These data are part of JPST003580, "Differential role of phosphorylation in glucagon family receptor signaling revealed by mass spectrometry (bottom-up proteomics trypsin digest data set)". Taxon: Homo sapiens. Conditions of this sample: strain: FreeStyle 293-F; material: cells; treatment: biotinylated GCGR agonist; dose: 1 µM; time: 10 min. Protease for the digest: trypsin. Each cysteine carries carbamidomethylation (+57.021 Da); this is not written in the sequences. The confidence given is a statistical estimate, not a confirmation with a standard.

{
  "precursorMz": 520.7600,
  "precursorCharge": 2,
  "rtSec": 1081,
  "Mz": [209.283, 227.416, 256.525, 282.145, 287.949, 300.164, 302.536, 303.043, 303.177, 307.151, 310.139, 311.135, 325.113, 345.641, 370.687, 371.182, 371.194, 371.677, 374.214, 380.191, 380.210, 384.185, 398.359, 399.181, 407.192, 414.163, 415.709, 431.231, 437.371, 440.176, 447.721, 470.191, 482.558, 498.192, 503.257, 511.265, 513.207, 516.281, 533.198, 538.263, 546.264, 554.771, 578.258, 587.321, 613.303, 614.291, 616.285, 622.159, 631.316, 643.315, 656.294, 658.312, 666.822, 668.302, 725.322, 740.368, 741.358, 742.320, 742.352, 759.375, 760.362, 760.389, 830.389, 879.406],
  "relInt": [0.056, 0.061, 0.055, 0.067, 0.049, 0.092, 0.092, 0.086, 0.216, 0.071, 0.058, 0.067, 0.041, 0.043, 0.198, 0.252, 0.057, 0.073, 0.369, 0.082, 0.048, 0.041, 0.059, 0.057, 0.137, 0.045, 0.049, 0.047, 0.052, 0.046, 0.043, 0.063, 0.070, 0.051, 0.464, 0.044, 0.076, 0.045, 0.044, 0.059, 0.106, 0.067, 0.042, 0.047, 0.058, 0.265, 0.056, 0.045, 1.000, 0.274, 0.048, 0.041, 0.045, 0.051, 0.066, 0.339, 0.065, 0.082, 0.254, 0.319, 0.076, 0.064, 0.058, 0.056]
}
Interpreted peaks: 631.316: y5, 503.257: y4, 374.214: y3, 759.375: y6, 614.291: y5-NH3, 742.352: y6-NH3, 371.182: y6-H2O++, 303.177: y2, 407.192: y7-NH3++, 380.191: y6++, 371.677: y6-NH3++, 282.145: b3, 741.358: y6-H2O, 538.263: b5, 613.303: y5-H2O, 415.709: y7++
Plausible peptides:
1. (-17.03)-QVAQQEAQR	99%
Elemental formula: C42H69N15O16 | Theoretical neutral mass: 1039.5047 Da | Backbone bonds with an ion: 6 of 8 | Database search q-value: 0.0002 | Protein match: Prohibitin-2 (PHB2, Q99623) | Protein positions: 201-209